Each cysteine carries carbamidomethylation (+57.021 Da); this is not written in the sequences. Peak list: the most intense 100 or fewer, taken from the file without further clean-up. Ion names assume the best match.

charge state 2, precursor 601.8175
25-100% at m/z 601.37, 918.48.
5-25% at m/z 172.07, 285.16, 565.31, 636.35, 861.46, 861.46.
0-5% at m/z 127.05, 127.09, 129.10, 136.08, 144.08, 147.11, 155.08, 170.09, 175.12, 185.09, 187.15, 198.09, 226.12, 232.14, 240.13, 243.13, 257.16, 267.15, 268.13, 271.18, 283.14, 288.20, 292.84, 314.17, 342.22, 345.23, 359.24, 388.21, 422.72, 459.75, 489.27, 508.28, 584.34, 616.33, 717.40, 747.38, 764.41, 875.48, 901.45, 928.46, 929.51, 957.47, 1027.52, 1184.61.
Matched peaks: 175.12 y1 +R, 232.14 y2 +G, 345.23 y3 +I, 508.28 y4 +Y, 565.31 y5 +G, 636.35 y6 +A, 764.41 y7 +Q, 861.46 y8 +P, 918.48 y9 +G, 459.75 y9^2+, 172.07 b2 +NG, 285.16 b3 +I, 747.38 y7-NH3, 422.72 y8-NH3^2+, 901.45 y9-NH3, 267.15 b3-H2O, 268.13 b3-NH3, 144.08 a2, 257.16 a3, 127.09 GP-CO internal, 155.08 GP internal, 226.12 PQ internal, 283.14 GPQ internal, 136.08 imm(Y)
Best match: NGIGPQAGYIGR 99%
PTMs: none | Theoretical neutral mass: 1201.6204 Da | Share of listed intensity explained: 44% | Bonds covered: 10 of 11 | Precursor neutral mass: 1201.620 Da | Order not shown by the fragments: N1-G2

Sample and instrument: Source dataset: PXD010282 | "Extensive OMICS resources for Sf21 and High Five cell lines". Species listed for the study: Spodoptera frugiperda and Trichoplusia ni. The digesting enzyme was trypsin. Charge deconvolution was applied to those fragments whose charge was readable.